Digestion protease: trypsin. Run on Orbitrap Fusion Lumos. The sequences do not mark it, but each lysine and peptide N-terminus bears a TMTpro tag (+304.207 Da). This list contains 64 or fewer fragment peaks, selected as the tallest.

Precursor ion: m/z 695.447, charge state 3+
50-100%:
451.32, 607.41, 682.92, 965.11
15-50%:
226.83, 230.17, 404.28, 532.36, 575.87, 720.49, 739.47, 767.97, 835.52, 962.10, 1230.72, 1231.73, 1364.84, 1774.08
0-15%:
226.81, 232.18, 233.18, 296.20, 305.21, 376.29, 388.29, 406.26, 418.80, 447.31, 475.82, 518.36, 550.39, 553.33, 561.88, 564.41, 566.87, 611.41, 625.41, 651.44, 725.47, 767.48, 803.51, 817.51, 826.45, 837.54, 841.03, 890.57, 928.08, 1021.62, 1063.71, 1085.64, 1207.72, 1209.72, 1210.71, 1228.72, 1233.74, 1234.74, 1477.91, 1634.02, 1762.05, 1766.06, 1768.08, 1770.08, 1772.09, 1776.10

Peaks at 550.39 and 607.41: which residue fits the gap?
That is a gap of 57.02, so it matches glycine (G) (residue mass 57.02).

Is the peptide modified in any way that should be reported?
No, there is none to report.

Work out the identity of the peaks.
451.32 → y1 +K
550.39 → y2 +V
607.41 → y3 +G
720.49 → y4 +I
835.52 → y5 +D
1021.62 → y7 +SV
841.03 → y11(2+)
404.28 → b1 +V
418.80 → b2(2+) +K
447.31 → b3(2+) +G
475.82 → b4(2+) +G
1063.71 → b5 +L
532.36 → b5(2+)
575.87 → b6(2+) +S
625.41 → b7(2+) +V
1364.84 → b8 +D
682.92 → b8(2+)
1477.91 → b9 +I
739.47 → b9(2+)
767.97 → b10(2+) +G
1634.02 → b11 +V
817.51 → b11(2+)
1231.73 → y10-17
566.87 → b6-18(2+)
376.29 → a1
305.21 → cleaved tag

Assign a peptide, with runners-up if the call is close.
{"VKGGLSVDIGVK": "firm, 99%"}

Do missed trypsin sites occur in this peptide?
Yes; the enzyme missed 1, after K2.

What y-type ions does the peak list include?
y1, y2, y3, y4, y5, y7 and y11.